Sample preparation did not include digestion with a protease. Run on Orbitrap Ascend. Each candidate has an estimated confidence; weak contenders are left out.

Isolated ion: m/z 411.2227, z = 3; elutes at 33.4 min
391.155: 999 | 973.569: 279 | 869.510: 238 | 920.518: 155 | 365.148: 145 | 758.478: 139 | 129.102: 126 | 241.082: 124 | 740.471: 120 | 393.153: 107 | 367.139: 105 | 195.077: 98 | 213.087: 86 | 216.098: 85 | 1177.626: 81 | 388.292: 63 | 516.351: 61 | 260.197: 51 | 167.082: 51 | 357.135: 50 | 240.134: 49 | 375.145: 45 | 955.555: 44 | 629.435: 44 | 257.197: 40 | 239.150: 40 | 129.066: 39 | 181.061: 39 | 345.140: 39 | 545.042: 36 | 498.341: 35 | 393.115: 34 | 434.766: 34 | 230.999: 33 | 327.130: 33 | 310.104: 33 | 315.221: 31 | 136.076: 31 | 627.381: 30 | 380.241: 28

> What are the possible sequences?
EESQEIQKKL - 99%

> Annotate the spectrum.
241.082: b2-H2O, 260.197: y2, 315.221: y5(2+), 327.130: int(ESQ-H2O), 345.140: int(ESQ), 388.292: y3, 434.766: y7-H2O(2+), 498.341: y4-H2O, 516.351: y4, 629.435: y5, 740.471: y6-H2O, 758.478: y6, 869.510: y7-NH3, 955.555: y8-H2O, 973.569: y8

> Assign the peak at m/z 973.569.
m/z 973.569 = y8; the last 8 residues (SQEIQKKL), charge 1+.

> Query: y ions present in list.
y2, y3, y4, y5, y6 and y8.

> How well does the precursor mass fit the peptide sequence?
Error in ppm: +0.6 (calculated m/z 411.2225).

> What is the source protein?
Rho-associated protein kinase 2 (ROCK2, O75116), residues 440 to 449.